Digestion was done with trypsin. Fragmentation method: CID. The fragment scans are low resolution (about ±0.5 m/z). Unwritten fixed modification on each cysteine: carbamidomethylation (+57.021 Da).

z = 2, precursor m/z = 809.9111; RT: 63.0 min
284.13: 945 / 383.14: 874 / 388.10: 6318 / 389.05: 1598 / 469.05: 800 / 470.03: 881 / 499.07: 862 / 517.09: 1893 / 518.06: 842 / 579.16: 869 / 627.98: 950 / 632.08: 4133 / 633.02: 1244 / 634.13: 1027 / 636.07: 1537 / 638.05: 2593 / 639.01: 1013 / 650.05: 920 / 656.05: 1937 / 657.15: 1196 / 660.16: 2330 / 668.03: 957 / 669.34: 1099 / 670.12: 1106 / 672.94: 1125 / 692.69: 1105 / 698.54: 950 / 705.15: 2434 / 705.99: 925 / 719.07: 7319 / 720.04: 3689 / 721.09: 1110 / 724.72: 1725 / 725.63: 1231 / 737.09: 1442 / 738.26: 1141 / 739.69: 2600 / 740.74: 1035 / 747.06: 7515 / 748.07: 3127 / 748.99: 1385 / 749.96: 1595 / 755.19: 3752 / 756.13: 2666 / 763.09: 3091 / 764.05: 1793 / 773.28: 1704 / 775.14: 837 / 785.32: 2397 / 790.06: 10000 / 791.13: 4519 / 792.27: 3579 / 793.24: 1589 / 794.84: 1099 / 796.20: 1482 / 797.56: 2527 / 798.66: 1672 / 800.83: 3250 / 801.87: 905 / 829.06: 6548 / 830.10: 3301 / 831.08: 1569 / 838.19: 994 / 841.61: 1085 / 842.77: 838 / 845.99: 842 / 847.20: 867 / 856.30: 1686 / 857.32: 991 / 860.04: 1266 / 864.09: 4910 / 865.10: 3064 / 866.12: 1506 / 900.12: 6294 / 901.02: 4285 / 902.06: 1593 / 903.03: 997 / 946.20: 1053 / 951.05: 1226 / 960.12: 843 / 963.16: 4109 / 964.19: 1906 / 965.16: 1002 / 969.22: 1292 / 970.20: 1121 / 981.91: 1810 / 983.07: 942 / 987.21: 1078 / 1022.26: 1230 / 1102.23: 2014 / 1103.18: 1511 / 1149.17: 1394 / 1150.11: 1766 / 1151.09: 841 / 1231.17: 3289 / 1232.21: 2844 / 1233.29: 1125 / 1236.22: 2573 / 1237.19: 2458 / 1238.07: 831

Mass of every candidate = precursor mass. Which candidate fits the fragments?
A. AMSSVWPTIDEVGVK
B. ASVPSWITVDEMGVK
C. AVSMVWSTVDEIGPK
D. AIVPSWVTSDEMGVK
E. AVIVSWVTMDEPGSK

E; AVIVSWVTMDEPGSK.

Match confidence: high
Matched peaks: 383.14 [b4+], 388.10 [y4+], 389.05 [y4+ iso1], 470.03 [b5+], 517.09 [y5+], 518.06 [y5+ iso1], 632.08 [y6+], 633.02 [y6+ iso1], 638.05 [b6-H2O+], 639.01 [b6-H2O+ iso1], 656.05 [b6+], 668.03 [y12++], 724.72 [y13++], 755.19 [b7+], 763.09 [y7+], 764.05 [y7+ iso1], 800.83 [precursor-H2O++], 838.19 [b8-H2O+], 856.30 [b8+], 857.32 [b8+ iso1], 864.09 [y8+], 865.10 [y8+ iso1], 946.20 [y9-NH3+], 963.16 [y9+], 964.19 [y9+ iso1], 987.21 [b9+], 1102.23 [b10+], 1103.18 [b10+ iso1], 1236.22 [y11+], 1237.19 [y11+ iso1]